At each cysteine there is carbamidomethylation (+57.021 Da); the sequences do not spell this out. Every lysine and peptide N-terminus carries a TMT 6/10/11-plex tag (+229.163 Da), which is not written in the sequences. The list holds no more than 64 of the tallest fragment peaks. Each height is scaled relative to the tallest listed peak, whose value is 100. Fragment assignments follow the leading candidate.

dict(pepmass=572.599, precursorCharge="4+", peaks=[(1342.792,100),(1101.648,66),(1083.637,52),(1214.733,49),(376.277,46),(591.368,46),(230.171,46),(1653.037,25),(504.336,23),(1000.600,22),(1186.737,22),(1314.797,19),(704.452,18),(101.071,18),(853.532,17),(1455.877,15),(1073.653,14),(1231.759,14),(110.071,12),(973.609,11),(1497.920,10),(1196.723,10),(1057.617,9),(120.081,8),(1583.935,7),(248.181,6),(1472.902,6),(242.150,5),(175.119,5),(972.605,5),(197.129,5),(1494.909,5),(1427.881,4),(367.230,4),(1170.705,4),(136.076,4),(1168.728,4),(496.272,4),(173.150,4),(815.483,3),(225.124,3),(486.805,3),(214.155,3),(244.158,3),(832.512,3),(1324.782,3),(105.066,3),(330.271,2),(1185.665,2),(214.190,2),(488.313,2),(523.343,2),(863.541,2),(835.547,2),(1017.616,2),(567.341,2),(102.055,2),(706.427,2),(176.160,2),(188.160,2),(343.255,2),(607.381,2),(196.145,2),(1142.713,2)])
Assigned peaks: 101.071 (immonium Q) | 102.055 (immonium E) | 110.071 (immonium H) | 120.081 (immonium F) | 214.155 (int IQ-28) | 230.171 (whole tag) | 242.150 (int IQ) | 244.158 (y2-17^2+) | 367.230 (b1) | 376.277 (y1) | 496.272 (b2) | 504.336 (y2) | 591.368 (y3) | 704.452 (y4) | 815.483 (y5-17) | 832.512 (y5) | 853.532 (b3) | 972.605 (a4) | 1000.600 (b4) | 1073.653 (y7) | 1083.637 (b5-18) | 1101.648 (b5) | 1168.728 (y8-18) | 1186.737 (y8) | 1196.723 (b6-18) | 1214.733 (b6) | 1314.797 (a7) | 1324.782 (b7-18) | 1342.792 (b7) | 1427.881 (a8) | 1455.877 (b8) | 1583.935 (b9)
Candidate sequences: {"HEKFTIQLQLSQK": "confident"}
Chemical formula: C96[13C]12H178N23[15N]3O27 | Backbone bonds with an ion: 12 of 12 | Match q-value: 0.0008 | Species: Homo sapiens | Measured neutral mass: 2286.367 Da

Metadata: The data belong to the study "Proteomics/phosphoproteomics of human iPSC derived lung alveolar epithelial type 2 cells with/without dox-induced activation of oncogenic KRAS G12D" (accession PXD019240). Origin (species): Homo sapiens. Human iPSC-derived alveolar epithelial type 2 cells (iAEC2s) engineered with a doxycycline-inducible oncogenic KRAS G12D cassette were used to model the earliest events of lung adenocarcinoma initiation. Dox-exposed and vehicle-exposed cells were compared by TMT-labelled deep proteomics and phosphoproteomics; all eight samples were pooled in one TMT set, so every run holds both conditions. Proteolysis: trypsin. Spectra from Q Exactive HF-X. Where isotope peaks gave a fragment's charge, it was converted to its singly charged m/z.